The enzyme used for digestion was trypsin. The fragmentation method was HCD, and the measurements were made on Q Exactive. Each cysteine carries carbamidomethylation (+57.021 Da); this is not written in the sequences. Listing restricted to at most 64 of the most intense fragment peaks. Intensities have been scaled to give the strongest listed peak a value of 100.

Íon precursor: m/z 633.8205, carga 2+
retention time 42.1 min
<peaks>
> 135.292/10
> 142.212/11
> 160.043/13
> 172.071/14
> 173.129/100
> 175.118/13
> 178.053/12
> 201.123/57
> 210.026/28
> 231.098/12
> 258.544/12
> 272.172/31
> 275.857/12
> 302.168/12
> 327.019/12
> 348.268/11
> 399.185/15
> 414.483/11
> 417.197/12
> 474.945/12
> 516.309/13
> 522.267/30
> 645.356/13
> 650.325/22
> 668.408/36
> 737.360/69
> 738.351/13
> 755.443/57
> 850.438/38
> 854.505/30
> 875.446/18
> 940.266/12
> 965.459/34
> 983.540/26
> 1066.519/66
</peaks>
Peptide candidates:
#1 SLTDLSQSYPR, probability 0.99
Modified residues: none | Monoisotopic mass: 1265.6252 Da | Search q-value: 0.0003 | Stretches of unproven order: S1-L2, S8-Y9
Ion assignments: 173.13 (a2) | 737.36 (y6) | 1066.52 (y9) | 201.12 (b2) | 850.44 (y7) | 965.46 (y8) | 272.17 (y2) | 522.27 (y4) | 650.33 (y5) | 399.19 (b4-H2O) | 175.12 (y1) | 417.20 (b4) | 302.17 (b3)